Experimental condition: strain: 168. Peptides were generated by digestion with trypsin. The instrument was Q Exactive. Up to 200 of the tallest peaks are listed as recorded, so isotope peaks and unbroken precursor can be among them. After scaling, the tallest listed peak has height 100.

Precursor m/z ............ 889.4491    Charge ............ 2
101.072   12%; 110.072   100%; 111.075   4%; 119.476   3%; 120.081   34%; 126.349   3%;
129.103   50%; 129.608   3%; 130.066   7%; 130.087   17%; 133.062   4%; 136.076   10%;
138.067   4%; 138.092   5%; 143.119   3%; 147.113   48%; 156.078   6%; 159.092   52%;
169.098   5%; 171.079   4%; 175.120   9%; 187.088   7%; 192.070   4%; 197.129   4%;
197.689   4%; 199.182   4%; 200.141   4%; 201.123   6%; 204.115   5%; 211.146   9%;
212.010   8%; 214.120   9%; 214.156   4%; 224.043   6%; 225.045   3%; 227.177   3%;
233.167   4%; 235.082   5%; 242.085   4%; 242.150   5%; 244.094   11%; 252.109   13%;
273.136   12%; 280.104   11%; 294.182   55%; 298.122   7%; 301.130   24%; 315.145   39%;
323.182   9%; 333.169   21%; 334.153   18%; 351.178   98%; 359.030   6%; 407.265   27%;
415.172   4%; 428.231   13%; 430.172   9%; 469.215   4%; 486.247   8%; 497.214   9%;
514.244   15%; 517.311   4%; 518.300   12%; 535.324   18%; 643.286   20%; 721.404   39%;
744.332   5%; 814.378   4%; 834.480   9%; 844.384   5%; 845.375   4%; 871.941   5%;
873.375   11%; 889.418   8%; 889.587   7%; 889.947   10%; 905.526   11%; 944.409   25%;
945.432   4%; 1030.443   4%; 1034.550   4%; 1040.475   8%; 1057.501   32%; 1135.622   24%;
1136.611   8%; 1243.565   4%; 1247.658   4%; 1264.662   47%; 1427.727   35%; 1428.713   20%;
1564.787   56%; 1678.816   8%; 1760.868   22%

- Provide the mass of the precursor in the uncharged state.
  That works out to 1776.884 Da: (m/z − 1.00728) × 2.

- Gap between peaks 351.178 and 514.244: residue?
  The residue matching the gap of 163.066 is tyrosine (Y), residue mass 163.063.

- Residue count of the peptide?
  Residues: 14.

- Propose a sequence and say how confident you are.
  VNHYETEAIWQLFK
P(correct): 99%

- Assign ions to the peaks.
  101.07 immonium Q; 110.07 immonium H; 111.08 immonium H iso1; 120.08 immonium F; 129.10 y_1-H2O; 130.09 y_1-NH3; 136.08 immonium Y; 147.11 y_1; 159.09 immonium W; 214.12 b_2; 214.16 int QL-CO; 242.15 int QL; 252.11 int NH; 273.14 int HY-CO; 294.18 y_2; 301.13 int HY; 315.15 int WQ; 323.18 a_3; 333.17 b_3-H2O; 334.15 b_3-NH3; 351.18 b_3; 407.27 y_3; 415.17 int NHY; 428.23 int IWQ; 430.17 int HYE; 486.25 a_4; 497.21 b_4-NH3; 514.24 b_4; 517.31 y_4-H2O; 518.30 y_4-NH3; 535.32 y_4; 643.29 b_5; 721.40 y_5; 744.33 b_6; 834.48 y_6; 845.38 a_7; 873.38 b_7; 905.53 y_7; 944.41 b_8; 1034.55 y_8; 1040.48 b_9-NH3; 1057.50 b_9; 1135.62 y_9; 1243.57 b_10; 1264.66 y_10; 1427.73 y_11; 1564.79 y_12; 1678.82 y_13

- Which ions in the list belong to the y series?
  y1, y2, y3, y4, y5, y6, y7, y8, y9, y10, y11, y12 and y13.

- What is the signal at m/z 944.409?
  m/z 944.409 is identified as b_8, representing the first 8 residues (VNHYETEA), charge 1+.